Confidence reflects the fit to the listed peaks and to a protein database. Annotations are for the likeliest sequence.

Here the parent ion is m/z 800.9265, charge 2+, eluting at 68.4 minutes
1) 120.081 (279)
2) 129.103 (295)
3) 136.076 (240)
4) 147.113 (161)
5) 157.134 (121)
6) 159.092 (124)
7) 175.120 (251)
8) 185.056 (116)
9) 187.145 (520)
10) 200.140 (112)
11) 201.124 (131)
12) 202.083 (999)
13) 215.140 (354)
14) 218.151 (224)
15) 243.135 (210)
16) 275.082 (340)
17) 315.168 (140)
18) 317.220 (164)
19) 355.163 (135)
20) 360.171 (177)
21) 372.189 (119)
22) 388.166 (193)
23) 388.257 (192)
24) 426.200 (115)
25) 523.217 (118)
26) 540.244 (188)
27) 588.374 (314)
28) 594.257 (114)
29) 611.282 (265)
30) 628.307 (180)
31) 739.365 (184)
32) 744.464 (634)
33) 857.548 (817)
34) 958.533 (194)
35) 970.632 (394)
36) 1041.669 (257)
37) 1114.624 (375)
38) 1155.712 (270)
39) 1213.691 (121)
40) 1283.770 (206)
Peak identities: 175.120 y1 | 958.533 y8 | 1114.624 y10 | 1213.691 y11 | 275.082 b3 | 388.166 b4 | 360.171 a4
Potential peptides:
  C(cam)GGLVGVLQDNSILR - strong
Share of listed intensity explained: 16% | Measured neutral mass: 1599.838 Da
Probably co-isolated: SNLGANAILGVSLAVAK/2 at m/z 799.47, with 147.113 y1 | 202.083 b2 | 218.151 y2 | 315.168 b3 | 317.220 y3 | 372.189 b4 | 388.257 y4 | 588.374 y6 | 628.307 b7 | 744.464 y8 | 857.548 y9 | 970.632 y10 | 1041.669 y11 | 1155.712 y12 | 1283.770 y14

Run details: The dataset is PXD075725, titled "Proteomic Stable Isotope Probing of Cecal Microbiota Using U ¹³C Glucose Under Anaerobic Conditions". Recorded for this sample: organism: mouse cecal microbiota; treatment: 100% U-13C glucose labelling; medium: deoxygenated M9 medium with 0.3 g/L sodium thioglycolate; setting: anaerobic incubation. Proteolytic enzyme: trypsin. Spectra were acquired by HCD fragmentation; the instrument was Orbitrap Fusion Lumos.